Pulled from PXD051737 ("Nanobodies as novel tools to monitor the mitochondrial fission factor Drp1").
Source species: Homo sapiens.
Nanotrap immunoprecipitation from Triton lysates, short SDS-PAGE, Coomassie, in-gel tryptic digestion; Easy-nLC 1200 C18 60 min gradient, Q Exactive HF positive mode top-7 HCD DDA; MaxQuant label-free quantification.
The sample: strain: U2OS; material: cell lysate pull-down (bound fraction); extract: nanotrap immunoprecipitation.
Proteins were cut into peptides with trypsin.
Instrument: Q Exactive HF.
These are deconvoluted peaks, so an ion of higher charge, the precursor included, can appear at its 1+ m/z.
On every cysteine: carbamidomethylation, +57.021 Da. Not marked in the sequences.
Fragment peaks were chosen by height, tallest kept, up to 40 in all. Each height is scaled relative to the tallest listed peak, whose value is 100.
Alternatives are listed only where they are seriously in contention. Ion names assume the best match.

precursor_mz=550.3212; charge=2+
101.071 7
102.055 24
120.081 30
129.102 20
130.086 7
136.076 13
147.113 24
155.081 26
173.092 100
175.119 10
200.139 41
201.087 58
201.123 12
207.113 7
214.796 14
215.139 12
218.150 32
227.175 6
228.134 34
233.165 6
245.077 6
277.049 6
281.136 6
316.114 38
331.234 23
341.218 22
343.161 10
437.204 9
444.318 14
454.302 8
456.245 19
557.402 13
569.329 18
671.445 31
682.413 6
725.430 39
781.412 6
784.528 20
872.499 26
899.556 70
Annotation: 173.09 (a2) | 899.56 (y8) | 201.09 (b2) | 200.14 (y2-H2O) | 316.11 (b3) | 228.13 (internal LN) | 218.15 (y2) | 671.45 (y6) | 147.11 (y1) | 102.06 (immonium E) | 331.23 (y3) | 341.22 (internal LNL) | 784.53 (y7) | 129.10 (y1-H2O) | 456.25 (internal DLNL) | 444.32 (y4) | 557.40 (y5) | 201.12 (y2-NH3) | 343.16 (internal DLN) | 454.30 (internal LNLL) | 130.09 (y1-NH3) | 227.18 (internal LL) | 245.08 (internal ED)
Best match: AEDLNLLIAK (secure, 99%)
Mods: none | Formula: C49H86N12O16 | Source protein: DNA damage-binding protein 1 (DDB1, Q16531) | Organism: Homo sapiens